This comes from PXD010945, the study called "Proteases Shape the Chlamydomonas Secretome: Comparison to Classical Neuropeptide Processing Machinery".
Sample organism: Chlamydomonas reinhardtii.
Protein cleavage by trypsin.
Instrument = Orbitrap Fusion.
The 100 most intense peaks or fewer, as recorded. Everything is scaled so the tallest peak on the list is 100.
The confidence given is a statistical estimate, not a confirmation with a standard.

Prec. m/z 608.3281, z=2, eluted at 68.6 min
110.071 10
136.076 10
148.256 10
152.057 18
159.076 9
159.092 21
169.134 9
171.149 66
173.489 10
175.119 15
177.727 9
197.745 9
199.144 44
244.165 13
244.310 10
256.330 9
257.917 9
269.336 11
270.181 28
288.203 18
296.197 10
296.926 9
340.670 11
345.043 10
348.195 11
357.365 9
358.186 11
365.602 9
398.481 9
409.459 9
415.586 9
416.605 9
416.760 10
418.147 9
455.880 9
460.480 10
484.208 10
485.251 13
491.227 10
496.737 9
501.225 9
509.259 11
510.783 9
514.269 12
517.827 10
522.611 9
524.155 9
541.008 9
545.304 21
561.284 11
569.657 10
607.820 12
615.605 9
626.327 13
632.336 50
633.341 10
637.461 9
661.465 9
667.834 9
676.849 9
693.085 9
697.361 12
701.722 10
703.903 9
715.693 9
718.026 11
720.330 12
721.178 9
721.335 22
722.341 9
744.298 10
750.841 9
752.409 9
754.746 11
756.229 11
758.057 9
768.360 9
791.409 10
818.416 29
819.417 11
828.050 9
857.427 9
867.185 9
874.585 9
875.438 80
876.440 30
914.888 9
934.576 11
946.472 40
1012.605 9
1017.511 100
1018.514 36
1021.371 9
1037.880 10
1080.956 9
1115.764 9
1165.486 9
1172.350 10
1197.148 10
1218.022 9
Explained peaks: 159.092 = W immonium; 171.149 = a2; 175.119 = y1; 199.144 = b2; 270.181 = b3; 288.203 = y2; 509.259 = y10^2+; 545.304 = y5; 632.336 = y6; 633.341 = y6 isotope; 818.416 = y7; 819.417 = y7 isotope; 857.427 = y8-H2O; 875.438 = y8; 876.440 = y8 isotope; 946.472 = y9; 1017.511 = y10; 1018.514 = y10 isotope
Call: VVAAGWSGAELR
Reliability: 99%
Calculated mass: 1214.6408 Da
Precursor error: +0.7 ppm
Matched intensity: 43%
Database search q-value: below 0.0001
Stretches of unproven order: G8-E10